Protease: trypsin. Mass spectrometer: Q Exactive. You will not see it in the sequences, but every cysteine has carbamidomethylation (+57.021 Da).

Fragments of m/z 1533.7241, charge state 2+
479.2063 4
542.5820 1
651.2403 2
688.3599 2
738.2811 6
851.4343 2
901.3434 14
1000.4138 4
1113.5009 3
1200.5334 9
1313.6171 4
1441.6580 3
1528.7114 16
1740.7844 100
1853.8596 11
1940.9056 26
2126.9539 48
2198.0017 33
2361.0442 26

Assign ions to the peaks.
y4 = 479.2063, y6 +GD = 651.2403, y7 +S = 738.2811, y8 +Y = 901.3434, y9 +V = 1000.4138, y10 +L = 1113.5009, y11 +S = 1200.5334, y12 +L = 1313.6171, y13 +Q = 1441.6580, y14 +S = 1528.7114, y16 +PD = 1740.7844, y17 +L = 1853.8596, y18 +S = 1940.9056, y20 +GE = 2126.9539, y21 +A = 2198.0017, y22 +Y = 2361.0442, b7-H2O = 688.3599, b8-H2O = 851.4343

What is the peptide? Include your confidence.
VFTGTSLYAGESLPDSQLSLVYSGDCGSR
Chance of being right: 0.99
Other possibilities: none in contention

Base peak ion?
The ion y16 gives the peak at m/z 1740.7844; it corresponds to the last 16 residues (PDSQLSLVYSGDCGSR), charge 1+.

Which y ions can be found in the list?
y4, y6, y7, y8, y9, y10, y11, y12, y13, y14, y16, y17, y18, y20, y21 and y22.